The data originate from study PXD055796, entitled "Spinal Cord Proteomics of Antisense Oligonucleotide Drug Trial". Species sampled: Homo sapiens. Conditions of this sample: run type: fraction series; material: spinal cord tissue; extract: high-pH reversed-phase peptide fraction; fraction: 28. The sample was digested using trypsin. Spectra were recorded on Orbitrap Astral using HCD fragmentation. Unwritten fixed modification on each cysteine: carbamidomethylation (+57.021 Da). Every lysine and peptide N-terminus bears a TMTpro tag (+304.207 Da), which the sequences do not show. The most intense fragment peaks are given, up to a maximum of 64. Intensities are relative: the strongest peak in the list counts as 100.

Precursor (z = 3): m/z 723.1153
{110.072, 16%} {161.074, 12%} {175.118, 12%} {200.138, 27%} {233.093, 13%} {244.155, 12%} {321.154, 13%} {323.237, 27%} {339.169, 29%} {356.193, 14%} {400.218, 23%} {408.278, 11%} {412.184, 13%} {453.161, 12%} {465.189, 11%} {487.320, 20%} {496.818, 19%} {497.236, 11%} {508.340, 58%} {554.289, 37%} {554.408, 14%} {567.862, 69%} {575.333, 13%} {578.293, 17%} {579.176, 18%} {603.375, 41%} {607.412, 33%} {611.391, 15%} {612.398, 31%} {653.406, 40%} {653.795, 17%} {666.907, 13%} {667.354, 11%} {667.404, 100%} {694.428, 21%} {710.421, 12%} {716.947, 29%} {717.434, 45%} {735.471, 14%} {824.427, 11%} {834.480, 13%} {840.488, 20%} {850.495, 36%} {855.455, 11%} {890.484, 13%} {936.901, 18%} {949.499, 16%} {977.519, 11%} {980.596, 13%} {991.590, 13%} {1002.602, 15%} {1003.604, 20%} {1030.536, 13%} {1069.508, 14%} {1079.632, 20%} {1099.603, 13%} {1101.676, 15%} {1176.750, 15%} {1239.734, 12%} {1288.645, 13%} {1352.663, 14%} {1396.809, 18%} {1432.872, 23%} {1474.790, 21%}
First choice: KTGPAAAQVQVGK (prob. 0.99)
Modified residues: only the fixed ones | Elemental formula: C78[13C]21H170N20[15N]6O26 | Monoisotopic mass: 2166.3306 Da | Precursor mass error: -3.0 ppm | From protein: Treacle protein (TCOF1, Q13428) | Protein positions: 458-470 | Precursor neutral mass: 2166.324 Da | Stretches of unproven order: K1-P4, G12-K13
What each peak is:
508.34,y(2) +GK
607.41,y(3) +V
735.47,y(4) +Q
496.82,b(4)^2
567.86,b(6)^2 +AA
603.38,b(7)^2 +A
667.40,b(8)^2 +Q
1432.87,b(9) +V
716.95,b(9)^2
850.50,b(12)-17^2
717.43,p-17^3
356.19,internal QVQ